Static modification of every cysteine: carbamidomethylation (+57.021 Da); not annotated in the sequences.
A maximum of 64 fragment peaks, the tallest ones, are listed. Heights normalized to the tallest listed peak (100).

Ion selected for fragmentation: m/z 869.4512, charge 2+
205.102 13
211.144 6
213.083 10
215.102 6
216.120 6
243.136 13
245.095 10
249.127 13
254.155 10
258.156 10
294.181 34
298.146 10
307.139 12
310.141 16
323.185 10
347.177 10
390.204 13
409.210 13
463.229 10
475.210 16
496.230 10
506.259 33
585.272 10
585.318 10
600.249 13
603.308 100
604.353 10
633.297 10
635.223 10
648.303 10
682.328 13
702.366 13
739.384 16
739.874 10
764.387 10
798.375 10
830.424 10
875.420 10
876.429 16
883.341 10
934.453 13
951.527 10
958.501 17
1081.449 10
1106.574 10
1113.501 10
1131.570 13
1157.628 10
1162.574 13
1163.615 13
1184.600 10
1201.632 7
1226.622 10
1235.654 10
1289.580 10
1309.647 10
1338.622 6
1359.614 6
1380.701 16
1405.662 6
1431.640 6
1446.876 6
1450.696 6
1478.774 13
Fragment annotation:
294.181: y2
409.210: y3
506.259: y4
603.308: y5
830.424: y7
958.501: y9
1162.574: y11
1309.647: y12
1380.701: y13
739.384: y14^2
682.328: y13-NH3^2
310.141: internal-PPD
ID: LFPAFGFGAQVPPDFK (confidence 0.99)
Modified residues: none | Explained intensity: 36% | Bond coverage: 10 of 15 | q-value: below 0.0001 | Precursor neutral mass: 1736.888 Da

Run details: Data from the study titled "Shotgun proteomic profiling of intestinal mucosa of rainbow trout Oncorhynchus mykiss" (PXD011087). The sample under study is from Oncorhynchus mykiss. Experimental condition: material: posterior intestinal mucosa; treatment: mock exposure (sterile tryptic soya broth); time: 3 days post exposure; extract: FASP tryptic digest. Protein digestion was performed with trypsin. For these measurements the instrument was TripleTOF 5600.